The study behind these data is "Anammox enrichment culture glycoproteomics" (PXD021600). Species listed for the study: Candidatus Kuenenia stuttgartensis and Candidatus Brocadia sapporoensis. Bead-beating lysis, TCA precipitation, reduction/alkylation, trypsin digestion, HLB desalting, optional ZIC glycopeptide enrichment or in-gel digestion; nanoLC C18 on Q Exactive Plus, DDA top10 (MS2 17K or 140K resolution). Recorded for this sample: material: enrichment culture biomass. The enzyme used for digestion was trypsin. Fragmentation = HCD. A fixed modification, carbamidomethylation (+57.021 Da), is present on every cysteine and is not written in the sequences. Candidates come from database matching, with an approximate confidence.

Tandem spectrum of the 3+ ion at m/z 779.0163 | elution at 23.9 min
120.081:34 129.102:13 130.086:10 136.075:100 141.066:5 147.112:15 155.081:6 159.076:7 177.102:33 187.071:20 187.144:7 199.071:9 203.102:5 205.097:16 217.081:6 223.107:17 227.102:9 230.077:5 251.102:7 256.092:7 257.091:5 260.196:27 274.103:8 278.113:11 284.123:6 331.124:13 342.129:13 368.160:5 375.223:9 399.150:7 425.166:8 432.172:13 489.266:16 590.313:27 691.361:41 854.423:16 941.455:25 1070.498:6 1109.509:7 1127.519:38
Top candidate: GFYNNGPEDTIGESYTTNDLK, probability 99%
Molecular formula: C101H147N25O39
Monoisotopic mass: 2334.0288 Da
Precursor mass error: -0.7 ppm
Intensity explained: 96%
From protein: Exported protein (KsCSTR_12640, Q1Q0F7)
Taxon: Kuenenia stuttgartiensis
Observed mass: 2334.027 Da
Interpreted peaks:
120.081 34 immonium F
129.102 13 y1-H2O
130.086 10 y1-NH3
136.075 100 immonium Y
141.066 5 n/a
147.112 15 y1
155.081 6 int GP
159.076 7 int GE-CO
177.102 33 a2
187.071 20 int GE
187.144 7 n/a
199.071 9 int DT-H2O
203.102 5 int TT
205.097 16 b2
217.081 6 int DT
223.107 17 int SY-CO
227.102 9 int PE
230.077 5 int ND
251.102 7 int SY
256.092 7 int GES-H2O
257.091 5 n/a
260.196 27 y2
274.103 8 int GES
278.113 11 int YN
284.123 6 int GPE
331.124 13 int TND
342.129 13 int PED
368.160 5 b3
375.223 9 y3
399.150 7 int GPED
425.166 8 n/a
432.172 13 int TTND
489.266 16 y4
590.313 27 y5
691.361 41 y6
854.423 16 y7
941.455 25 y8
1070.498 6 y9
1109.509 7 y10-H2O
1127.519 38 y10